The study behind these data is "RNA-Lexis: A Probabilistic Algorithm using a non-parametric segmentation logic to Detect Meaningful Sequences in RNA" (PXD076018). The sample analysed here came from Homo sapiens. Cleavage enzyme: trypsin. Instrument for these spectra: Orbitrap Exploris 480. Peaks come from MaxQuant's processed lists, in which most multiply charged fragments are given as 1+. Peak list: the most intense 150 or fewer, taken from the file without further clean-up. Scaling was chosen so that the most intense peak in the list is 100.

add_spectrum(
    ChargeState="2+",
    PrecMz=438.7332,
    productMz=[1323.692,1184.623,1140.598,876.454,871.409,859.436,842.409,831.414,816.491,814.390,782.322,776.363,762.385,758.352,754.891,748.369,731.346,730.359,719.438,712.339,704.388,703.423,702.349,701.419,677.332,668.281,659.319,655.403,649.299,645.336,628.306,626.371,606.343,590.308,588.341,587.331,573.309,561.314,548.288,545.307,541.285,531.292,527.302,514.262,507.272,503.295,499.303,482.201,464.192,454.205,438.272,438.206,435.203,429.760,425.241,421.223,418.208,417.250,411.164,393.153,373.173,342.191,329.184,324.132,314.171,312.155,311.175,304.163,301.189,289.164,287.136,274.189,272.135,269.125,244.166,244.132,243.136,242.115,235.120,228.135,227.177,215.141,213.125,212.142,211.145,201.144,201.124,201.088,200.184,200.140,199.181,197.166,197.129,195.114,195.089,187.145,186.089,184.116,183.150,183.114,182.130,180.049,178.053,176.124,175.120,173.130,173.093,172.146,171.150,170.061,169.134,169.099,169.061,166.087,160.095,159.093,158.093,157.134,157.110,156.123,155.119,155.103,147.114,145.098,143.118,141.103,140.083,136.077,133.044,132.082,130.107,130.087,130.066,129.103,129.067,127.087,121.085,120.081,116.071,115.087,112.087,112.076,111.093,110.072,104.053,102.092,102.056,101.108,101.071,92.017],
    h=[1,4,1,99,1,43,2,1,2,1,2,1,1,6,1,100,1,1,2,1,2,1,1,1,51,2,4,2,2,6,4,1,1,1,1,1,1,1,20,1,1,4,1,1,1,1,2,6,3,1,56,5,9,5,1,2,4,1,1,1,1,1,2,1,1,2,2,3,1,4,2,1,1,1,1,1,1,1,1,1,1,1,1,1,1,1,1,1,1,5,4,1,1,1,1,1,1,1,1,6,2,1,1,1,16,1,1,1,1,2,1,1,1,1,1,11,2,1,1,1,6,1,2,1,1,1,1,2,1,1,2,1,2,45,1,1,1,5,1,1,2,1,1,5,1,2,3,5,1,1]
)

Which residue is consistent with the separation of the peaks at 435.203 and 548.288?
Spacing 113.085 -> leucine or isoleucine (L/I), residue mass 113.084.

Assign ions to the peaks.
175.120 y1+ +R, 304.163 y2+ +E, 435.203 y3+ +M, 548.288 y4+ +L, 677.332 y5+ +E, 748.369 y6+ +A, 200.140 b2+ +KA, 329.184 b3+ +E, 573.309 b5+ +LM, 702.349 b6+ +E, 157.110 y1-H2O+, 158.093 y1-NH3+, 287.136 y2-NH3+, 659.319 y5-H2O+, 730.359 y6-H2O+, 731.346 y6-NH3+, 182.130 b2-H2O+, 183.114 b2-NH3+, 311.175 b3-H2O+, 312.155 b3-NH3+, 425.241 b4-NH3+, 213.125 b4-NH3++, 101.108 a1+, 172.146 a2+, 301.189 a3+, 173.093 int. AE-CO, 201.088 int. AE, 215.141 int. EL-CO, 243.136 int. EL, 314.171 int. AEL, 102.056 imm E, 104.053 imm M, 112.087 imm R-NH3, 176.124 y1+ M+1, 184.116 b2-NH3+ M+1

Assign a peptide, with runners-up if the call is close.
KAELMER, 99%

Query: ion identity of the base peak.
m/z 748.369 = y6+; the last 6 residues (AELMER), charge 1+.